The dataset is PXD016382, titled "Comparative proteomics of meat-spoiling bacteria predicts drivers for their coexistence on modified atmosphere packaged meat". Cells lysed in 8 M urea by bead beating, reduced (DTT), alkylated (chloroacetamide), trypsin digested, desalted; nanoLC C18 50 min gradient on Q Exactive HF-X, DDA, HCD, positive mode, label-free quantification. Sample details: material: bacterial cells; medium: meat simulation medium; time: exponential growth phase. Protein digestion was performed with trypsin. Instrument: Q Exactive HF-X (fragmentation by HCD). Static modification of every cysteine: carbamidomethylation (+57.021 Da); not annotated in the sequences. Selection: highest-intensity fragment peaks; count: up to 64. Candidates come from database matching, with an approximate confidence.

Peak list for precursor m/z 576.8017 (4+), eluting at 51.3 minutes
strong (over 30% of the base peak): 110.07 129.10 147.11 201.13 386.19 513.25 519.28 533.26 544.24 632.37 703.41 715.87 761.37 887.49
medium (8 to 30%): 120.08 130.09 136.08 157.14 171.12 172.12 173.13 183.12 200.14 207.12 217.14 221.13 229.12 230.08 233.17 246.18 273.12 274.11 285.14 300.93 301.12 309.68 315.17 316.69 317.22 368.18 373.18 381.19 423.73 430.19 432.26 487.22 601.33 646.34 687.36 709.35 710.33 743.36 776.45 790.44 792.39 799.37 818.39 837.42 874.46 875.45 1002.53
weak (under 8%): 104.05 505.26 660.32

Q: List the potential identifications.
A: TFHFIDIGGDAKDPSALSDAVK (confidence 0.99)

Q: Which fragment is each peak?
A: b6+ = 761.37 | y5+ = 519.28 | y1-H2O+ = 129.10 | y15++ = 715.87 | y9+ = 887.49 | b3+ = 386.19 | y6+ = 632.37 | b4+ = 533.26 | int(HFID) = 513.25 | y1+ = 147.11 | imm. H = 110.07 | y7+ = 703.41 | int(LS) = 201.13 | y10+ = 1002.53 | imm. F = 120.08 | int(SDA) = 274.11 | b6++ = 381.19 | y14++ = 687.36 | b5+ = 646.34 | int(AK) = 200.14 | y3+ = 317.22 | int(FH) = 285.14 | y12++ = 601.33 | int(GGD) = 230.08 | y4+ = 432.26 | y2+ = 246.18 | int(DAK) = 315.17 | b13++ = 709.35 | y1-NH3+ = 130.09 | b7+ = 874.46 | int(GGDA) = 301.12 | int(ID) = 229.12 | y8+ = 790.44 | int(LS-CO) = 173.13 | y6++ = 316.69 | b6-H2O+ = 743.36 | a2+ = 221.13 | int(IG) = 171.12 | int(LS-H2O) = 183.12 | b3-H2O+ = 368.18 | int(SDAV) = 373.18 | b15-H2O++ = 792.39 | a4+ = 505.26

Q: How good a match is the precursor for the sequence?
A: The theoretical value, m/z 576.7931, yields a relative error of +14.9 ppm.

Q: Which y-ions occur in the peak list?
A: y1, y2, y3, y4, y5, y6, y7, y8, y9, y10, y12, y14 and y15.

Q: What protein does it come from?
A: Peptidase M16 (CKN69_12490, A0A2R8A1J8, Carnobacterium divergens), residues 319 to 340.

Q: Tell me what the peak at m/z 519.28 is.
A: m/z 519.28 corresponds to y5+, i.e. the last 5 residues (SDAVK), charge 1+.